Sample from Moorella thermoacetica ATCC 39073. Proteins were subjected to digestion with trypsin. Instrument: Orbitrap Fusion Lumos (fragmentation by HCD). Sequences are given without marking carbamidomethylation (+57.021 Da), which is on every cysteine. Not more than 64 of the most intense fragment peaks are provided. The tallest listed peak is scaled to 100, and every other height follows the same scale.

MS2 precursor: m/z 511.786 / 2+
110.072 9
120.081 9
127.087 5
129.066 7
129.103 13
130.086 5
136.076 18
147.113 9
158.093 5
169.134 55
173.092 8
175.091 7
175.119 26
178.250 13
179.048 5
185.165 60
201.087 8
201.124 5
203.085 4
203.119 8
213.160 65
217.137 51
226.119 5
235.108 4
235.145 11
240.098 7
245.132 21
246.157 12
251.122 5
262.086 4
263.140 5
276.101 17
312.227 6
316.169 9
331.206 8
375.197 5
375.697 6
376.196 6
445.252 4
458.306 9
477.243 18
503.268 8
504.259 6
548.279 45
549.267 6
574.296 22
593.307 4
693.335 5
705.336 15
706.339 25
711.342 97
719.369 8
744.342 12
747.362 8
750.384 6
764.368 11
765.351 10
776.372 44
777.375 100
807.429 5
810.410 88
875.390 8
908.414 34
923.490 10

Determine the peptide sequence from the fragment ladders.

The precursor at m/z 511.786, charge 2+, has a neutral mass of 1021.557 Da.

The y ladder begins at 19.018 (water plus a proton) and is read from the C-terminus:
y1 175.119: +156.101 = R
y3 376.196: +201.077 = a gap, perhaps N + S
y4 477.243: +101.047 = T
y5 548.279: +71.036 = A
y6 711.342: +163.063 = Y
y7 810.410: +99.068 = V
y8 923.490: +113.080 = L/I
Between the last y ion and the whole peptide (MH+): 99.07 = V

In the b series, reading runs from the N-terminus and begins at a proton (1.007):
b2 213.160: +212.153 = a gap, perhaps L/I + V
b3 312.227: +99.067 = V

Sequence with mass gaps: VLVYAT<201.077>R. L = Leu or Ile.

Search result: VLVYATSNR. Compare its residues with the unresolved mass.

201.077: SN, 201.075 by calculation
Peptide mass: 1021.556 Da (calculated).

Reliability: 99%
Peak labels:
mz,ion
175.119,y1+ +R
376.196,y3+ +SN
477.243,y4+ +T
548.279,y5+ +A
711.342,y6+ +Y
810.410,y7+ +V
923.490,y8+ +L
213.160,b2+ +VL
312.227,b3+ +V
158.093,y1-NH3+
693.335,y6-H2O+
185.165,a2+
503.268,prec-NH3++
173.092,internal-AT
235.108,internal-YA
235.145,internal-VY-CO
263.140,internal-VY
136.076,imm. Y